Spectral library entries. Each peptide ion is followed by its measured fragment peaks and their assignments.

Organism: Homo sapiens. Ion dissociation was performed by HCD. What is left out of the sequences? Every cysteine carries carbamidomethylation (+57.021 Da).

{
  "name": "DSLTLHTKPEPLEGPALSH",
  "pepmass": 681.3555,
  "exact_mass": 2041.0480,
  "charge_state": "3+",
  "masses": [110.0641, 110.0714, 115.0869, 129.1025, 156.0765, 175.0710, 183.1490, 187.1442, 199.1077, 203.0660, 211.1446, 215.1386, 225.0980, 227.1022, 230.1497, 239.1137, 243.1084, 251.1510, 270.1443, 284.1590, 298.1393, 316.1490, 324.1543, 337.1506, 340.1862, 349.1982, 352.1979, 356.1920, 367.2078, 381.1752, 399.1866, 417.1980, 426.2350, 450.2320, 460.7438, 494.2569, 512.2704, 524.2802, 537.2692, 565.2994, 573.7947, 576.6420, 581.3013, 593.3026, 639.3408, 667.3381, 678.3789, 692.3365, 710.3467, 748.3917, 750.3765, 756.8930, 768.3906, 807.4306, 823.4285, 844.4370, 863.9559, 878.4761, 896.4786, 904.4783, 920.4870, 1104.5709, 1122.5812, 1146.5764],
  "heights": [4, 65, 4, 8, 100, 13, 33, 4, 10, 17, 20, 4, 33, 25, 7, 21, 57, 14, 4, 4, 31, 7, 9, 10, 19, 15, 8, 14, 4, 10, 38, 21, 7, 4, 17, 8, 11, 26, 8, 4, 4, 4, 47, 8, 10, 22, 11, 21, 31, 7, 11, 13, 16, 7, 10, 4, 8, 4, 10, 8, 47, 7, 12, 27],
  "ann": ["", "imm(H)", "", "", "y1", "a2", "internal PL-CO", "internal LT-CO", "internal PE-CO", "b2", "internal PL", "internal LT", "y2-H2O", "internal PE", "internal TK", "internal HT", "y2", "internal LH", "", "", "b3-H2O", "b3", "internal PEP", "", "internal EPL", "internal HTK-H2O", "internal TLH", "y3", "internal HTK", "", "b4-H2O", "b4", "", "", "y9++", "internal PLEGP", "b5-H2O", "y5", "", "internal PLEGPA", "y11++", "", "y6", "", "a6", "b6", "", "y7-H2O", "y7", "", "b7-H2O", "y14++", "b7", "", "y8", "", "y16++", "b8-H2O", "b8", "", "y9", "b10-H2O", "b10", "y11"]
}
Probability correct: 0.99

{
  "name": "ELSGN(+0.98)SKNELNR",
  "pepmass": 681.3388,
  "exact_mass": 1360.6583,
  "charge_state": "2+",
  "masses": [110.0720, 129.1028, 150.0668, 175.1198, 197.1289, 212.1039, 215.1399, 216.1395, 223.1578, 225.0430, 225.1015, 225.1243, 239.0960, 242.1508, 243.1352, 251.1513, 253.0938, 260.0886, 272.1351, 289.1634, 294.1457, 312.1574, 325.1898, 338.1825, 366.1789, 395.2043, 397.2563, 402.2474, 405.1898, 421.2508, 422.2202, 423.1997, 430.7339, 438.2754, 479.7399, 488.2491, 490.2818, 508.2904, 512.2861, 516.7557, 518.2723, 531.2901, 536.2843, 551.2715, 560.2777, 616.8162, 645.3348, 663.3287, 664.3874, 672.3366, 773.4261, 774.4410, 794.4123, 843.4316, 860.4594, 891.4733, 958.4732, 975.4863, 1019.5435, 1032.5138, 1101.5417, 1119.5393, 1120.5608, 1121.5793],
  "heights": [5, 24, 4, 17, 15, 4, 47, 4, 4, 4, 6, 18, 4, 16, 11, 18, 5, 12, 5, 12, 5, 10, 4, 6, 5, 31, 30, 16, 3, 13, 4, 59, 60, 94, 4, 11, 11, 51, 6, 5, 5, 21, 100, 4, 32, 6, 65, 5, 24, 25, 23, 4, 4, 4, 80, 56, 4, 20, 4, 17, 4, 31, 29, 10],
  "ann": ["", "", "", "y1", "", "", "a2", "", "", "", "", "b2-H2O", "", "", "b2", "", "", "internal SGN(+0.98)", "y2-NH3", "y2", "", "b3-H2O", "", "", "", "", "", "y3", "", "", "y7-NH3++", "", "y7++", "", "y8-NH3++", "y8++", "", "", "", "y9++", "", "y4", "", "y10-H2O++", "y10++", "y11++", "y5", "", "", "p-H2O++", "y6", "", "", "y7-NH3", "y7", "", "y8-NH3", "y8", "", "y9", "y10-H2O", "y10", "", ""]
}
Probability correct: 0.99

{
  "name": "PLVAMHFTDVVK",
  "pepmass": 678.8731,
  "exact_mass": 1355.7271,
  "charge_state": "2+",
  "masses": [110.0718, 120.0813, 129.1023, 130.0867, 131.1184, 136.0757, 147.1127, 159.0922, 173.1287, 175.1184, 176.1075, 183.1494, 185.1653, 197.1285, 201.1228, 211.1438, 213.0868, 226.0826, 237.1232, 242.1492, 246.1814, 270.1445, 279.1611, 310.2122, 314.1485, 345.2509, 381.2503, 477.2388, 485.2490, 501.2071, 506.7508, 540.2892, 557.3174, 561.3303, 573.8031, 576.3082, 600.2775, 630.3414, 687.3116, 689.3940, 699.3480, 708.3927, 731.3405, 757.3659, 773.8581, 800.3923, 801.4113, 802.3593, 845.4512, 865.4101, 865.9115, 868.4592, 871.4353, 897.4490, 901.4193, 945.4070, 976.4968, 999.4088, 1012.4944, 1047.5304, 1111.5570, 1146.5931, 1173.5239, 1210.6266],
  "heights": [21, 32, 55, 25, 8, 52, 45, 7, 20, 39, 7, 100, 9, 6, 25, 95, 29, 10, 7, 9, 11, 10, 10, 49, 6, 7, 27, 39, 20, 7, 32, 11, 23, 6, 28, 11, 21, 11, 39, 9, 7, 11, 21, 9, 6, 26, 7, 21, 41, 11, 20, 7, 9, 8, 10, 7, 28, 7, 32, 43, 9, 34, 9, 12],
  "ann": ["imm(H)", "imm(F)", "y1-H2O", "y1-NH3", "", "", "y1", "", "", "", "", "a2", "", "", "", "b2", "", "", "", "", "y2", "", "", "b3", "", "y3", "b4", "", "", "internal HFTD", "b9++", "", "", "y5", "y10++", "", "", "y11++", "", "", "", "y6", "", "", "", "", "", "", "y7", "", "", "", "", "", "", "", "y8", "", "b9", "y9", "b10", "y10", "", "b11"]
}
Probability correct: 0.99

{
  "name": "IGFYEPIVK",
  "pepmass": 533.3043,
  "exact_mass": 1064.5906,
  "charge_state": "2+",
  "masses": [110.0720, 120.0816, 129.0950, 129.1030, 130.0869, 134.9940, 136.0764, 142.1237, 143.1185, 147.1135, 158.0926, 159.0919, 171.1136, 175.1201, 177.1030, 183.1502, 185.1658, 186.0925, 187.1450, 211.1453, 215.1201, 215.1402, 228.1719, 231.1148, 235.1458, 246.1824, 249.1256, 263.1408, 265.1199, 273.1617, 283.1454, 293.1155, 294.1822, 310.2144, 311.1401, 323.1390, 359.2664, 360.1946, 368.1625, 390.1687, 393.2501, 402.2469, 421.2477, 439.2574, 456.3203, 497.2083, 500.3599, 503.2542, 508.2508, 565.2687, 567.3528, 585.3642, 588.3270, 602.3190, 637.4254, 707.3438, 735.6256, 742.4720, 748.4274, 751.3891, 806.4100, 850.4600, 895.4972, 952.5182],
  "heights": [3, 100, 2, 20, 11, 7, 37, 2, 10, 14, 2, 3, 17, 6, 7, 20, 3, 2, 51, 25, 2, 16, 3, 7, 3, 30, 2, 2, 2, 7, 27, 13, 3, 18, 6, 2, 5, 2, 2, 6, 6, 8, 2, 2, 84, 2, 3, 2, 2, 2, 23, 15, 9, 6, 3, 7, 2, 2, 41, 12, 3, 16, 11, 45],
  "ann": ["", "imm(F)", "", "y1-H2O", "y1-NH3", "", "imm(Y)", "", "a2", "y1", "", "", "b2", "", "", "internal PI-CO", "", "", "", "internal PI", "", "", "y2-H2O", "", "", "y2", "", "", "internal YE-CO", "", "internal FY-CO", "internal YE", "", "internal PIV", "internal FY", "", "y3", "", "internal GFY", "internal YEP", "", "", "", "internal EPIV", "y4", "internal GFYE", "", "internal YEPI", "", "", "y5-H2O", "y5", "", "", "", "b6", "", "", "y6", "", "", "", "y7", "y8"]
}
Probability correct: 0.99